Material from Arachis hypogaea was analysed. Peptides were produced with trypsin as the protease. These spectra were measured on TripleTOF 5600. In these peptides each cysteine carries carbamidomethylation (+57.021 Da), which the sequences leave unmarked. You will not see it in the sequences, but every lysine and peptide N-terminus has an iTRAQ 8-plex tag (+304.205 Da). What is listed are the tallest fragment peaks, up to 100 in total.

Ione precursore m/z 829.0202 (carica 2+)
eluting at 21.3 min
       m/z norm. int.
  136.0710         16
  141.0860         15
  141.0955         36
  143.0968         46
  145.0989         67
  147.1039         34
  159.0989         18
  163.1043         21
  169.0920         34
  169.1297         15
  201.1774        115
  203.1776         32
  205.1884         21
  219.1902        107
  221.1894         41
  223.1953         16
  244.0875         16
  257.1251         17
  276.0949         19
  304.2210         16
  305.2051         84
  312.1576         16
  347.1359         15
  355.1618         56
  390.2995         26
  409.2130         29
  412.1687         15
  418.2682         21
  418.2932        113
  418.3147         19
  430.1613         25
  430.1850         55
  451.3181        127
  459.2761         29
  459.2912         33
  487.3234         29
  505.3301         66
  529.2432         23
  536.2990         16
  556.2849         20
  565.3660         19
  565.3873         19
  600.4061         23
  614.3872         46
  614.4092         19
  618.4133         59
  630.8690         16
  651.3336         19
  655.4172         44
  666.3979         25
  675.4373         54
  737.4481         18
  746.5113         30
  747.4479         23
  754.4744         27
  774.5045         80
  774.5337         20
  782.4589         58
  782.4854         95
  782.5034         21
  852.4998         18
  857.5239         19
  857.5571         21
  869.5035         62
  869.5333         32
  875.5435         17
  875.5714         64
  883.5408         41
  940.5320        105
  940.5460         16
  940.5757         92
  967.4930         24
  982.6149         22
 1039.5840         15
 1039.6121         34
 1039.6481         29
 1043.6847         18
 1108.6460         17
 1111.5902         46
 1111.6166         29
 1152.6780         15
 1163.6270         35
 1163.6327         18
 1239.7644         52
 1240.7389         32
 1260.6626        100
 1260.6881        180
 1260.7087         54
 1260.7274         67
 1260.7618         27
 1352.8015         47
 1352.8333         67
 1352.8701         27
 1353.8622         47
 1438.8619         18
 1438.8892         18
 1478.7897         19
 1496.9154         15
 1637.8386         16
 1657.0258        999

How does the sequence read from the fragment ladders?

The precursor is at m/z 829.0202, its charge is 2+, and its neutral mass is 1656.026 Da.

y series, reading in from the C-terminus, initial value water plus a proton (19.018):
y1 451.3181: +432.3003 = K(+304.21)
y2 614.3872: +163.0691 = Y
y4 782.4589: +168.0717 = perhaps A + P (order unknown)
y 1039.6121: +257.1532 = perhaps R + T (order unknown)
y 1152.6780: +113.0659 = L/I
Delta mass, final y ion to intact peptide (MH+): 504.36 = unidentified residues

b series read N-terminus first; origin at a proton (1.007):
b1 418.2932: +417.2859 = L/I with the terminal +304.21
b2 505.3301: +87.0369 = S
b3 618.4133: +113.0832 = L/I
b4 675.4373: +57.0240 = G
b5 774.5045: +99.0672 = V
b6 875.5435: +101.0390 = T

These singly charged ions give only part of the sequence: LSLGVT{168.0717}YK. Read L as L or I.

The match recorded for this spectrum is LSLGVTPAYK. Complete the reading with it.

PA accounts for the 168.0717 gap (calc. 168.090).
Whole peptide: calculated 1656.007 Da, measured 1656.026.

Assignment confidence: confident, 99%
Peak labels:
- a1, 390.30
- b1, 418.29
- y1, 451.32
- b2-H2O, 487.32
- b2, 505.33
- b3-H2O, 600.41
- y2, 614.39
- b3, 618.41
- b4, 675.44
- a5, 746.51
- b5, 774.50
- y4, 782.46
- b6-H2O, 857.52
- b6, 875.54
- y7, 1039.61
- y8, 1152.68
- precursor, 1657.03